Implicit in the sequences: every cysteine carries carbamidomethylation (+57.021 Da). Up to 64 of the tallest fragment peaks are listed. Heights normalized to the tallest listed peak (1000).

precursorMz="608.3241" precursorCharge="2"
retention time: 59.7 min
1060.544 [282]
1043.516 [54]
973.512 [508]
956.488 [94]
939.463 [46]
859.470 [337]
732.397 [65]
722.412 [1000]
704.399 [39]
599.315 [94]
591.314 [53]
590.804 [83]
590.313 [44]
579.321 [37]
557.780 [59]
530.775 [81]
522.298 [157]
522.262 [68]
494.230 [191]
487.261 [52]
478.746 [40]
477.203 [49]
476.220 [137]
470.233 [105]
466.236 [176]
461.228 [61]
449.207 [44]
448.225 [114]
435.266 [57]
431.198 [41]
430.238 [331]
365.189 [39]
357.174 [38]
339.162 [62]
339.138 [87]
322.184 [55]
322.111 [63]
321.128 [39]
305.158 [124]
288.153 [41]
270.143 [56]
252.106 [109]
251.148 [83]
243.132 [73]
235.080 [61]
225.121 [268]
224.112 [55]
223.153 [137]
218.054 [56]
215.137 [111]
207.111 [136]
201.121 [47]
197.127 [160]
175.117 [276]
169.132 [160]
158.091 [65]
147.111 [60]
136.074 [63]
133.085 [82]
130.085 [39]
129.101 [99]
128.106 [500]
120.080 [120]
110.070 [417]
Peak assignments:
y1: 175.117
y2: 322.184
y3: 435.266
y4: 522.298
y6: 722.412
y7: 859.470
y7^2+: 430.238
y8: 973.512
y8^2+: 487.261
y9: 1060.544
y9^2+: 530.775
b2: 243.132
b3: 357.174
b4: 494.230
y1-NH3: 158.091
y2-NH3: 305.158
y5-H2O: 591.314
y6-H2O: 704.399
y8-NH3: 956.488
y8-NH3^2+: 478.746
y9-NH3: 1043.516
y9-NH3^2+: 522.262
b2-H2O: 225.121
b3-H2O: 339.162
b4-H2O: 476.220
b4-NH3: 477.203
a1: 128.106
a2: 215.137
a4: 466.236
parent-H2O^2+: 599.315
int. IS: 201.121
int. HI-CO: 223.153
int. NH-CO: 224.112
int. HI: 251.148
int. NH: 252.106
int. ISS-H2O: 270.143
int. ISS: 288.153
int. SNH-H2O: 321.128
int. SNH: 339.138
int. NHI: 365.189
imm. H: 110.070
imm. F: 120.080
Proposed peptide: (ac)-LSNHISSLFR, probability 99%
Chemical formula: C54H86N16O16; Mass error: -5.9 ppm; Backbone bonds with an ion: 8 of 9; Taxon: Homo sapiens; Measured neutral mass: 1214.634 Da; Order not shown by the fragments: I5-S6

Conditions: Source species: Homo sapiens. For digestion, trypsin was used. Fragmented using HCD.